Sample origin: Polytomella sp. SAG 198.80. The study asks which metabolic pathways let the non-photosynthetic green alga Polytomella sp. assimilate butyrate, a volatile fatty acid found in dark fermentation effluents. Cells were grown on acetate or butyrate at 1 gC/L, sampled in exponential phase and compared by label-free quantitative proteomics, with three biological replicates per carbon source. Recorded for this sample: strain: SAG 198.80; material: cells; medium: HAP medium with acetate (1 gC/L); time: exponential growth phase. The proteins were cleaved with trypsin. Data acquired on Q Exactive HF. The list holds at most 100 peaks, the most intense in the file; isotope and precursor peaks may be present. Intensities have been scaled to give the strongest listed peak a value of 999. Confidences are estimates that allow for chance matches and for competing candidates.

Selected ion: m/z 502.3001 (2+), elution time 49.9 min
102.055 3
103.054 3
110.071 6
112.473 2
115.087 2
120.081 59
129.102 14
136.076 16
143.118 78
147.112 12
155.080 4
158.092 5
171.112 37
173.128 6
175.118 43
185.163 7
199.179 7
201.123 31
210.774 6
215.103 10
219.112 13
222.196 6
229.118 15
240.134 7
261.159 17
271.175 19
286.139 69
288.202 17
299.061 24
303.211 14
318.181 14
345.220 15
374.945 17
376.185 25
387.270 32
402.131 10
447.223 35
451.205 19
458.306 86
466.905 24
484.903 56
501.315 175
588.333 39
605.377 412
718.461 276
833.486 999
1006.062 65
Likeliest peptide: AVDIFAVLR 0.99
Precursor error: -0.6 ppm; Bond coverage: 7 of 8; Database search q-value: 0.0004; Residues whose order the peaks leave open: A1-V2
Peak labels: 120.081 immonium F, 143.118 a2, 158.092 y1-NH3, 171.112 b2, 175.118 y1, 201.123 internal DI-CO, 215.103 internal VD, 219.112 internal FA, 229.118 internal DI, 261.159 internal IF, 271.175 y2-NH3, 286.139 b3, 288.202 y2, 318.181 internal FAV, 376.185 internal DIF, 387.270 y3, 447.223 internal DIFA, 458.306 y4, 605.377 y5, 718.461 y6, 833.486 y7